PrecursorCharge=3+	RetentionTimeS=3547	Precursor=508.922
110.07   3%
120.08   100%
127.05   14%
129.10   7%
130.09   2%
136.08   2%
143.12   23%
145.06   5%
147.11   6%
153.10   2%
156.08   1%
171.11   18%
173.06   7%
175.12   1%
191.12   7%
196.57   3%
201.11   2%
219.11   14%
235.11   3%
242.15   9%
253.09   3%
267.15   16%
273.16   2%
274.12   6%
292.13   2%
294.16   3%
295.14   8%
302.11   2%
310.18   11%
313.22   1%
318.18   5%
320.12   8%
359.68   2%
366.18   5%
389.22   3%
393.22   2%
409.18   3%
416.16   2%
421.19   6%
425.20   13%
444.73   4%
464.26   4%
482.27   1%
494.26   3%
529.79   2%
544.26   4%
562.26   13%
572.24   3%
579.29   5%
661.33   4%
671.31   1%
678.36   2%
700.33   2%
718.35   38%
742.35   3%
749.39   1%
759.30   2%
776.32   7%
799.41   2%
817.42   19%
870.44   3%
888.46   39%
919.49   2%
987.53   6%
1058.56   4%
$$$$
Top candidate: GDFFAVAVGVHN[+0.9840]YK
Conf.: very high, 99%
Alternative assignments: none
Mods: deamidation on N12
Calculated mass: 1523.7409 Da
Backbone bonds with an ion: 12 of 13
Source protein: Fruit body lectin homologue (tap1, Q50IV4)
Precursor neutral mass: 1523.744 Da
Order taken from the database: G1-D2
Annotated peaks: {"120.08": "imm. F", "888.46": "y8", "718.35": "y6", "143.12": "int AV-CO", "817.42": "y7", "171.11": "int AV", "267.15": "int FF-CO", "219.11": "int FA", "425.20": "y3", "562.26": "y4", "310.18": "y2", "242.15": "int AVA", "320.12": "b3", "295.14": "int FF", "173.06": "b2", "129.10": "y1-H2O", "191.12": "int FA-CO", "147.11": "y1", "987.53": "y9", "366.18": "int FFA", "318.18": "int FAV", "145.06": "a2", "1058.56": "y10", "544.26": "y4-H2O", "444.73": "y8++", "661.33": "y5", "389.22": "int FAVA", "409.18": "int GVHN[+0.9840]", "253.09": "int HN[+0.9840]", "494.26": "y9++", "110.07": "imm. H", "294.16": "int GVH", "130.09": "y1-NH3", "529.79": "y10++", "359.68": "y6++", "393.22": "int VGVH", "302.11": "b3-H2O", "292.13": "a3", "416.16": "int HN[+0.9840]Y", "136.08": "imm. Y"}

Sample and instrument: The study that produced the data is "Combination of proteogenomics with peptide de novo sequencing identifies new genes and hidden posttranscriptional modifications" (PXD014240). Sample: Sordaria macrospora. Sample conditions: strain: R19027 (wild type); genotype: wild type; genome: PRJNA391581; material: mycelium; time: 7 days; medium: BMM liquid medium; method: trypsin digestion, pH 8. Protease used: trypsin.